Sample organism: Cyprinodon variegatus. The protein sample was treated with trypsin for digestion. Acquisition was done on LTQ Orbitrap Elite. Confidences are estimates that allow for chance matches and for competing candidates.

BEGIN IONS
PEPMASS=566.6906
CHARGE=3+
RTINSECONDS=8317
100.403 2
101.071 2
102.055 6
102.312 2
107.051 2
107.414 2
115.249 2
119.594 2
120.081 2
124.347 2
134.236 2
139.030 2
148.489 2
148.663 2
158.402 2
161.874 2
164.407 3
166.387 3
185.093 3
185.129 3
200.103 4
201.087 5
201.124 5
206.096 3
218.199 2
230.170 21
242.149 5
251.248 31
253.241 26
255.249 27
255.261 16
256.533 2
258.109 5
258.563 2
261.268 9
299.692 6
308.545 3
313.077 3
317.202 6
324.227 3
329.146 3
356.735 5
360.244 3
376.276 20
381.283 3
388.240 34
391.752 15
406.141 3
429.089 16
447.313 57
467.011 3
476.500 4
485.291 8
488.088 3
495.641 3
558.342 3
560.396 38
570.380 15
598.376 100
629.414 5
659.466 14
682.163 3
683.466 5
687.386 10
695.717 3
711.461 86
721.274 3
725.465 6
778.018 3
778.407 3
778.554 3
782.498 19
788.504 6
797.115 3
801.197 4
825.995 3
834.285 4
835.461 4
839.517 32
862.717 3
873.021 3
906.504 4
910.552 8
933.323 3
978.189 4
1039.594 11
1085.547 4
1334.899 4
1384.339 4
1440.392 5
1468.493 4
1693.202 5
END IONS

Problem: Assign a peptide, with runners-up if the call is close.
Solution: [TMT6plex]-SAPLLAGAEVLAK[TMT6plex]
Probability correct: 99%

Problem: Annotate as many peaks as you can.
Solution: [(102.06, "immonium E"), (185.13, "int LA"), (200.10, "int AGA"), (201.09, "int AE"), (230.17, "intact tag"), (242.15, "int LAG"), (258.11, "int GAE"), (317.20, "b1"), (324.23, "int PLL"), (329.15, "int AGAE"), (360.24, "a2"), (376.28, "y1"), (388.24, "b2"), (447.31, "y2"), (485.29, "b3"), (560.40, "y3"), (570.38, "a4"), (598.38, "b4"), (659.47, "y4"), (683.47, "a5"), (711.46, "b5"), (782.50, "b6"), (788.50, "y5"), (839.52, "b7"), (910.55, "b8"), (1039.59, "b9")]

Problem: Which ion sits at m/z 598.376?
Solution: The annotation at m/z 598.376 is b4, which stands for the first 4 residues (SAPL), charge 1+.

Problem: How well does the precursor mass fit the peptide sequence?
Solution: Theoretical m/z 566.6904; mass error +0.4 ppm.

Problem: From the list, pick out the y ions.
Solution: y1, y2, y3, y4 and y5.